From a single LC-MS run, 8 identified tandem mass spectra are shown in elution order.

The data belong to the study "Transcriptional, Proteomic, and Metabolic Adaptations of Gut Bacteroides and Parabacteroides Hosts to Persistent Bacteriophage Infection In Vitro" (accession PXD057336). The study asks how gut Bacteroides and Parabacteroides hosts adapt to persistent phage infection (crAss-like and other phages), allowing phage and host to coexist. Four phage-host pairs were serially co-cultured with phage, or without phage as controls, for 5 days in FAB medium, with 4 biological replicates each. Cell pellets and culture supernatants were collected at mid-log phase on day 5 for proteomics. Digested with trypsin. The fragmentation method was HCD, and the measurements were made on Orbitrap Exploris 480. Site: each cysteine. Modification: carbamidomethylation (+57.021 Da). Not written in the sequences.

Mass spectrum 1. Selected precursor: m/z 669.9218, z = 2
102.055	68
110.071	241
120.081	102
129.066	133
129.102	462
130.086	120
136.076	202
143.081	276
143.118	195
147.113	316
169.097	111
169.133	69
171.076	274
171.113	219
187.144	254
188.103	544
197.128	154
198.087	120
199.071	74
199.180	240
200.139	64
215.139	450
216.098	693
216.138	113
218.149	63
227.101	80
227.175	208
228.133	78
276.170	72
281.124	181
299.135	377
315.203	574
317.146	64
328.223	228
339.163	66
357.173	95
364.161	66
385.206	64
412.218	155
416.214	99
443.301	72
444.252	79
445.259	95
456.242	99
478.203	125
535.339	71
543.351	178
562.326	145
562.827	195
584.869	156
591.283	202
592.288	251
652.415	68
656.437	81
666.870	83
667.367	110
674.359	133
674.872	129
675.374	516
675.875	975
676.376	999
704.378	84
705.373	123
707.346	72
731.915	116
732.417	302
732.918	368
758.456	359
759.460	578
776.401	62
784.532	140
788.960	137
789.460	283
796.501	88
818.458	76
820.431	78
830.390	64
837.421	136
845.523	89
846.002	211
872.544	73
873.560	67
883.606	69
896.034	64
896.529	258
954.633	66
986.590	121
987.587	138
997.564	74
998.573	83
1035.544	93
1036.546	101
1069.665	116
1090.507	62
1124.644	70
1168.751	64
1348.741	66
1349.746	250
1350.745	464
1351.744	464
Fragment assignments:
  147.113 y1
  543.351 y5
  656.437 y6
  784.532 y7
  883.606 y8
  954.633 y9
  1069.665 y10
  535.339 y10²⁺
  1168.751 y11
  584.869 y11²⁺
  171.113 b2
  385.206 b4
  456.242 b5
  796.501 b8
  129.102 y1-H2O
  130.086 y1-NH3
  143.118 a2
Proposed sequence: AVVDAVKIPVTVK [fairly confident]
Formula: C62H111N15O17 | Precursor error: +0.6 ppm | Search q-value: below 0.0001
Probable co-eluting peptide: NTTIIIPEHNIPAFKPAK (3+), giving b2 216.098, y2 218.149, y3 315.203, b3 317.146, y4 443.301, y7 758.456, y12 1348.741

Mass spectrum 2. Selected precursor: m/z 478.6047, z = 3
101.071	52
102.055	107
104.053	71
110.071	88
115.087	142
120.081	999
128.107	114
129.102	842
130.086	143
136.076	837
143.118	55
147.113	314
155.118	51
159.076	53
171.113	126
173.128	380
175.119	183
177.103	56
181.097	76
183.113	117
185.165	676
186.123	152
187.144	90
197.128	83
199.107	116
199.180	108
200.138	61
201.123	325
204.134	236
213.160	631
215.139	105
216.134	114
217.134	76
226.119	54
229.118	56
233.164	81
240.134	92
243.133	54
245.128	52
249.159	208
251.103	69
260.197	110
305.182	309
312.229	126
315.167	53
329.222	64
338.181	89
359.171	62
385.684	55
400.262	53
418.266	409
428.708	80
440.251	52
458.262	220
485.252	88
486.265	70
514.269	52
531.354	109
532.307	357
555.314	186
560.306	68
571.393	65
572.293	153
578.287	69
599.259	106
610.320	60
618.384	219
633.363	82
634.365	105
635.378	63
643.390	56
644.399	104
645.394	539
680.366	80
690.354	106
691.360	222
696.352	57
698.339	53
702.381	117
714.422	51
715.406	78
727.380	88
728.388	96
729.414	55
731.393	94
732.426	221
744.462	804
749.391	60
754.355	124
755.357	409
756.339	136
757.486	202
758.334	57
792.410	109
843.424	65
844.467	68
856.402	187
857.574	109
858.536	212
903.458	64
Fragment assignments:
  147.113 y1
  204.134 y2
  305.182 y3
  418.266 y4
  531.354 y5
  618.384 y6
  732.426 y7
  440.251 y8²⁺
  216.134 b2
  329.222 b3
  458.262 b4
  555.314 b5
  702.381 b6
  903.458 b8
  129.102 y1-H2O
  130.086 y1-NH3
  186.123 y2-H2O
  201.123 y4-NH3²⁺
  715.406 y7-NH3
  199.107 b2-NH3
  315.167 internal NSI
  359.171 internal PFN
  102.055 Imm-E
  120.081 Imm-F
Proposed sequence: SKIEPFNSILTGK [confident]
Formula: C65H108N16O20 | Precursor error: -0.2 ppm | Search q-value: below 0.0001

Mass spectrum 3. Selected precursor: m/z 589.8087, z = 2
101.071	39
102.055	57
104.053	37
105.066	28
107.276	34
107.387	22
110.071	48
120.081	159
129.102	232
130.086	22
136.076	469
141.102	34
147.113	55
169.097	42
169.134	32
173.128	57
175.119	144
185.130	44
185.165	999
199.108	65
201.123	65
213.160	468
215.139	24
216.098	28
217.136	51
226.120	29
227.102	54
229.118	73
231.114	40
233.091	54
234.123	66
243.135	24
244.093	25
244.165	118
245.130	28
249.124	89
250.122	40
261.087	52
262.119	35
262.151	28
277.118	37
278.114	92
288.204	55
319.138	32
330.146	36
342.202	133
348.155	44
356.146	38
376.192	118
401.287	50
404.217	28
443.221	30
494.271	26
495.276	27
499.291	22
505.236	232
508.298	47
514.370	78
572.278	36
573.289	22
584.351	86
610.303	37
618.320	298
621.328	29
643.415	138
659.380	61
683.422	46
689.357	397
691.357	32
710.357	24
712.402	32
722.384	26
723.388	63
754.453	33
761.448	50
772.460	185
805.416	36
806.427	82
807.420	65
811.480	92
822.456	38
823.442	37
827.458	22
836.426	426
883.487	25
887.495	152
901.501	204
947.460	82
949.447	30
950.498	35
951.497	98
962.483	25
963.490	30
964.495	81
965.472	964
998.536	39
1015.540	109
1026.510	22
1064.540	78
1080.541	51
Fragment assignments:
  175.119 y1
  288.204 y2
  401.287 y3
  514.370 y4
  643.415 y5
  772.460 y6
  901.501 y7
  1015.540 y8
  278.114 b2
  754.453 y6-H2O
  883.487 y7-H2O
  261.087 b2-NH3
  250.122 a2
  102.055 Imm-E
  136.076 Imm-Y
Proposed sequence: YNEEELLLR [confident]
Formula: C52H83N13O18 | Precursor error: +4.2 ppm | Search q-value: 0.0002
Probable co-eluting peptide: LVEFALENSR (2+), giving b2 213.160, y2 262.151, b3 342.202, y3 376.192, y4 505.236, y5 618.320, y6 689.357, y7 836.426, y8 965.472, y9 1064.540

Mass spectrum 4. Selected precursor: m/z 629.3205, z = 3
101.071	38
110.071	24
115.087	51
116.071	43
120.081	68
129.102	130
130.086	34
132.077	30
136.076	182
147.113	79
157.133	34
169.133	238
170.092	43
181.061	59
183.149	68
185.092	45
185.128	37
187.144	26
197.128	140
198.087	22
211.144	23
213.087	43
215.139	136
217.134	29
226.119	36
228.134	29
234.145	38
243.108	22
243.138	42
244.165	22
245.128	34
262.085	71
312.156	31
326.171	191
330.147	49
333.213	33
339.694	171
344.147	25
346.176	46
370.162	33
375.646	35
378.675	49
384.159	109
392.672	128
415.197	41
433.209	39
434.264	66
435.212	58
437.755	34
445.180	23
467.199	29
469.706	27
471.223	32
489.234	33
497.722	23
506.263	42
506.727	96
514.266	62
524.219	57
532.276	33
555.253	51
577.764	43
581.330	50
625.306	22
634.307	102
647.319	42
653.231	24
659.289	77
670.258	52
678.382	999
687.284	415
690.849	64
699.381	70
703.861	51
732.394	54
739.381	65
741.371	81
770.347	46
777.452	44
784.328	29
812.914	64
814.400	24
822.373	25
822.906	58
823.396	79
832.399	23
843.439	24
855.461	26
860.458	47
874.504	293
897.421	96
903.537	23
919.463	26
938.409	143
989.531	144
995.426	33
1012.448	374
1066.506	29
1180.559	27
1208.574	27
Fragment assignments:
  147.113 y1
  333.213 y3
  434.264 y4
  581.330 y5
  678.382 y6
  339.694 y6²⁺
  777.452 y7
  874.504 y8
  437.755 y8²⁺
  989.531 y9
  243.108 b2
  467.199 b4
  524.219 b5
  687.284 b6
  344.147 b6²⁺
  392.672 b7²⁺
  897.421 b8
  1012.448 b9
  506.727 b9²⁺
  555.253 b10²⁺
  1208.574 b11
  129.102 y1-H2O
  130.086 y1-NH3
  670.258 b6-NH3
  384.159 b7-NH3²⁺
  995.426 b9-NH3
  497.722 b9-H2O²⁺
  659.289 a6
  169.133 internal PV-CO
  183.149 internal PI-CO
  185.092 internal DP-CO
  197.128 internal PV
  211.144 internal PI
  213.087 internal DP
  217.134 internal PF-CO
  245.128 internal PF
  312.156 internal DPV
  326.171 internal PID
  346.176 internal PFT
  433.209 internal PFTS
  445.180 internal SHGY
  489.234 internal YPID
  532.276 internal PFTSV
  101.071 Imm-Q
  110.071 Imm-H
  120.081 Imm-F
  136.076 Imm-Y
Proposed sequence: NQSHGYPIDPVPFTSVK [confident]
Formula: C86H128N22O26 | Precursor error: +1.4 ppm | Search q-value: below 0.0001

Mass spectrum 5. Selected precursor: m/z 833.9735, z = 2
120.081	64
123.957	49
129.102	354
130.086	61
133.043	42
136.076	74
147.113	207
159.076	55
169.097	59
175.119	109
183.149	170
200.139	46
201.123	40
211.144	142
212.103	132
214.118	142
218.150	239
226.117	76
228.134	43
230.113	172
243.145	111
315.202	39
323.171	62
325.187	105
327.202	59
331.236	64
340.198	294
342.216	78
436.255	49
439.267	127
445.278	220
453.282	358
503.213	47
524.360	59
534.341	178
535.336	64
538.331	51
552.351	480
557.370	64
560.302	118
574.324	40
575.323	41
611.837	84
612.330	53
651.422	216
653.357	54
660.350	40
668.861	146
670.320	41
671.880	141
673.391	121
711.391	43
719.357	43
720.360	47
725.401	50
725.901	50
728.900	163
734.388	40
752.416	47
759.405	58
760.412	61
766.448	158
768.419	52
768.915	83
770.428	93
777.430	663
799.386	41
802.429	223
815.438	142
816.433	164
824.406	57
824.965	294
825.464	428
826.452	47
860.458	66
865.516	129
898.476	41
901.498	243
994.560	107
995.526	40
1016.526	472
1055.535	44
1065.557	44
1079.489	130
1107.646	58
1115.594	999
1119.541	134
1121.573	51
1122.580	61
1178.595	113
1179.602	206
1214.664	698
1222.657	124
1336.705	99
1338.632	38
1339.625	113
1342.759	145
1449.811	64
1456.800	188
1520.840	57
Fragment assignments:
  147.113 y1
  218.150 y2
  331.236 y3
  445.278 y4
  560.302 y5
  673.391 y6
  802.429 y7
  901.498 y8
  1016.526 y9
  1115.594 y10
  1214.664 y11
  1342.759 y12
  671.880 y12²⁺
  1456.800 y13
  728.900 y13²⁺
  777.430 y14²⁺
  211.144 b2
  325.187 b3
  453.282 b4
  552.351 b5
  651.422 b6
  766.448 b7
  865.516 b8
  994.560 b9
  1107.646 b10
  1222.657 b11
  611.837 b11²⁺
  1336.705 b12
  668.861 b12²⁺
  725.401 b13²⁺
  1520.840 b14
  129.102 y1-H2O
  130.086 y1-NH3
  200.139 y2-H2O
  201.123 y2-NH3
  768.419 y14-H2O²⁺
  768.915 y14-NH3²⁺
  436.255 b4-NH3
  534.341 b5-H2O
  660.350 b12-NH3²⁺
  183.149 a2
  824.965 precursor-H2O²⁺
  825.464 precursor-NH3²⁺
  212.103 internal PN
  228.134 internal NL
  243.145 internal NK
  340.198 internal PNK
  342.216 internal NKV
  439.267 internal PNKV
  538.331 internal PNKVV
  725.901 b13²⁺ M+1
Proposed sequence: LPNKVVDVEIDNLAK [confident]
Formula: C74H127N19O24 | Precursor error: +1.4 ppm | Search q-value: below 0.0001

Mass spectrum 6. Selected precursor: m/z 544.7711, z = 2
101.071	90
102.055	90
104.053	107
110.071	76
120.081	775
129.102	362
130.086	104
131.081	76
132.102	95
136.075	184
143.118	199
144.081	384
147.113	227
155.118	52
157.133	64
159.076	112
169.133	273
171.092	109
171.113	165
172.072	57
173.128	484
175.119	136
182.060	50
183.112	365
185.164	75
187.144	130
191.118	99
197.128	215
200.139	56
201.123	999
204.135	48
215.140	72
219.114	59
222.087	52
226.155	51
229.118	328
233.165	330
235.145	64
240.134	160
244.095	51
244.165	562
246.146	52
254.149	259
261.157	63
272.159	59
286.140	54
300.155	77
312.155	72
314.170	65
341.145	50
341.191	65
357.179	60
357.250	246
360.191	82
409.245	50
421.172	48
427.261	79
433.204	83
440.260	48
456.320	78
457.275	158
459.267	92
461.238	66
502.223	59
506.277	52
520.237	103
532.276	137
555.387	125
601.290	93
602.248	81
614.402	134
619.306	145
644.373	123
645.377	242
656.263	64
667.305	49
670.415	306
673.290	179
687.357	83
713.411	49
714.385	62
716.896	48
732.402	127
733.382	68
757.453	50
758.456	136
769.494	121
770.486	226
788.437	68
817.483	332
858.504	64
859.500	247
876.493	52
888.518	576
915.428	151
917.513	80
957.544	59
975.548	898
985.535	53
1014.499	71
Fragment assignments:
  132.102 y1
  246.146 y2
  341.145 b3
  602.248 b5
  673.290 b6
  229.118 y2-NH3
  286.140 y3-NH3
  656.263 b6-NH3
  102.055 Imm-E
  120.081 Imm-F
Proposed sequence: NPENFALGNI [fairly confident]
Formula: C48H73N13O16 | Precursor error: -2.0 ppm | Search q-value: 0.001 | Species: Bacteroides intestinalis
Probable co-eluting peptide: ISAFDVVLPK (2+), giving y1 147.113, b2 201.123, y2 244.165, b3 272.159, y3 357.250, y4 456.320, y5 555.387, y6 670.415, y7 817.483, y8 888.518, y9 975.548

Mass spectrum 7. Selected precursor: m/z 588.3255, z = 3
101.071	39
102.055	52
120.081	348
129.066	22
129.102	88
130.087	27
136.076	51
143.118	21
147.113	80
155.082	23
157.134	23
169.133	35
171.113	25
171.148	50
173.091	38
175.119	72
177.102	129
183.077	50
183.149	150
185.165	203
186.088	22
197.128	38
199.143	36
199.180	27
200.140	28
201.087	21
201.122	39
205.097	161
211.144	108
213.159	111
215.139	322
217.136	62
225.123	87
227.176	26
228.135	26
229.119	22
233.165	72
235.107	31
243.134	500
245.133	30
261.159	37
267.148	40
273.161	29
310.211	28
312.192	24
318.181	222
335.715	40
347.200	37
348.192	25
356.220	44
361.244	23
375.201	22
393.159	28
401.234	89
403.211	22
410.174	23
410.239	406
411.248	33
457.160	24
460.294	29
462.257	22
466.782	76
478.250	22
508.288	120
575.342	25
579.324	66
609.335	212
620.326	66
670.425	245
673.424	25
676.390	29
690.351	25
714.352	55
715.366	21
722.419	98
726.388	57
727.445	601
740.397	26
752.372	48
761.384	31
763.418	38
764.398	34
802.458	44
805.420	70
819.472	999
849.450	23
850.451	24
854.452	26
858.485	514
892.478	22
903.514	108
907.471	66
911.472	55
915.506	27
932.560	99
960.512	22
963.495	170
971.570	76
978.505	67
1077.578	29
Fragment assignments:
  147.113 y1
  361.244 y3
  673.424 y6
  903.514 y8
  213.159 b2
  690.351 b6
  761.384 b7
  129.102 y1-H2O
  130.087 y1-NH3
  185.165 a2
  101.071 Imm-Q
  102.055 Imm-E
  136.076 Imm-Y
Proposed sequence: VLEAYNAVTEQLATIK [fairly confident]
Formula: C79H131N19O26 | Precursor error: +1.9 ppm | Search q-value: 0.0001
Probable co-eluting peptide: ELLPLTGYIR (2+), giving y1 175.119, b2 243.134, b3 356.220, y4 508.288, y5 609.335, y6 722.419, y7 819.472, y8 932.560

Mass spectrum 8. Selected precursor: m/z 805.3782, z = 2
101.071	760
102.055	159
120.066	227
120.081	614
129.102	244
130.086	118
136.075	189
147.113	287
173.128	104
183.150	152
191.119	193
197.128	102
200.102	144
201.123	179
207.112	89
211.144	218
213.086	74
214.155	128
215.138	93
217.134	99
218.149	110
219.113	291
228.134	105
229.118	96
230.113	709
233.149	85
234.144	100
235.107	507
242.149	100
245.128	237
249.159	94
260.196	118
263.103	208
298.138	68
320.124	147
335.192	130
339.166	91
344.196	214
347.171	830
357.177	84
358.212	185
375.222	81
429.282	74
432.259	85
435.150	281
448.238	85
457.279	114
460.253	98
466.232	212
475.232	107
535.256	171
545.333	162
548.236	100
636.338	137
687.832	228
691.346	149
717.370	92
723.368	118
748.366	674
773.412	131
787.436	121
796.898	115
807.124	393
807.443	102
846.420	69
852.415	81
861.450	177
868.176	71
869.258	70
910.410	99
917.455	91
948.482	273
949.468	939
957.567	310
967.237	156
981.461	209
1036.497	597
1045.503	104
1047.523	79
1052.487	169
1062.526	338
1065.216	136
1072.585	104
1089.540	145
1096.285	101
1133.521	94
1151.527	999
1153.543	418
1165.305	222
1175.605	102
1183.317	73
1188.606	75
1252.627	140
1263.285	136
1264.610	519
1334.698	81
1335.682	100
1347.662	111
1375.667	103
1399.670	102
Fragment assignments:
  147.113 y1
  260.196 y2
  375.222 y3
  535.256 y4
  691.346 y6
  748.366 y7
  861.450 y8
  948.482 y9
  1062.526 y10
  1175.605 y11
  1347.662 y13
  263.103 b2
  320.124 b3
  435.150 b4
  548.236 b5
  129.102 y1-H2O
  130.086 y1-NH3
  466.232 y9-NH3²⁺
  1045.503 y10-NH3
  235.107 a2
  228.134 internal IGG
  120.081 Imm-F
Proposed sequence: DFGDLNSIGGVCDLK [confident]
Formula: C68H108N18O25S | Precursor error: -2.2 ppm | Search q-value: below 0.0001
Probable co-eluting peptide: FAQIDSPESGIMTSK (2+), giving b2 219.113, y2 234.144, y3 335.192, b3 347.171, b4 460.253, y6 636.338, y7 723.368, y8 852.415, y9 949.468, y10 1036.497, y11 1151.527, y12 1264.610